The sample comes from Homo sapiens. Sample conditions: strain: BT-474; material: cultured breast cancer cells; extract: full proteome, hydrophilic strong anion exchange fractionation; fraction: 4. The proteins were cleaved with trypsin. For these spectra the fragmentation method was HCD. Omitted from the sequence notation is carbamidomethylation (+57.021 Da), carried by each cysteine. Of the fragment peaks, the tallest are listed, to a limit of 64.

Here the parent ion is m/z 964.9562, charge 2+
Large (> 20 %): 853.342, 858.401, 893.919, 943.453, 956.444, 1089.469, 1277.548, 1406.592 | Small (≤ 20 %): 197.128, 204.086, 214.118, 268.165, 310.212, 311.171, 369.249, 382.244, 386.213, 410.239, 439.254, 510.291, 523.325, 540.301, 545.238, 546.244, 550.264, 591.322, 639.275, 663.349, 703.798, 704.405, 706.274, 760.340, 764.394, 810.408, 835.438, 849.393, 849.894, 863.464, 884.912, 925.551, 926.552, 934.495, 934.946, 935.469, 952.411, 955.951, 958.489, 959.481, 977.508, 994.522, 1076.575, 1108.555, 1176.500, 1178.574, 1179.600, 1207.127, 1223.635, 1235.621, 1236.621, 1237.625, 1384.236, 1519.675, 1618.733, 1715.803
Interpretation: (+43.01)-VAPVLETSHVFCCPNR (prob. 0.99)
PTMs: carbamylation on the N-terminus | Precursor error: -2.8 ppm | Explained intensity: 74% | Measured neutral mass: 1927.898 Da | Order not shown by the fragments: P14-R16
Peak labels: y3 +PNR 386.21 | y4 +C 546.24 | y5 +C 706.27 | y6 +F 853.34 | y7 +V 952.41 | y8 +H 1089.47 | y8^2 545.24 | y9 +S 1176.50 | y10 +T 1277.55 | y10^2 639.28 | y11 +E 1406.59 | y11^2 703.80 | y12 +L 1519.68 | y12^2 760.34 | y13 +V 1618.73 | y14 +P 1715.80 | y14^2 858.40 | y15^2 +A 893.92 | b2 +(+43.01)-VA 214.12 | b3 +P 311.17 | b4 +V 410.24 | b5 +L 523.33 | b9 977.51 | b10 +V 1076.58 | b11 +F 1223.64 | y14-H2O^2 849.39 | y14-NH3^2 849.89 | y15-H2O^2 884.91 | a4 382.24 | precursor-H2O^2 955.95 | precursor-NH3^2 956.44 | int(PV) 197.13 | int(APV) 268.17 | int(PVL) 310.21 | int(PVLE) 439.25 | int(PVLET) 540.30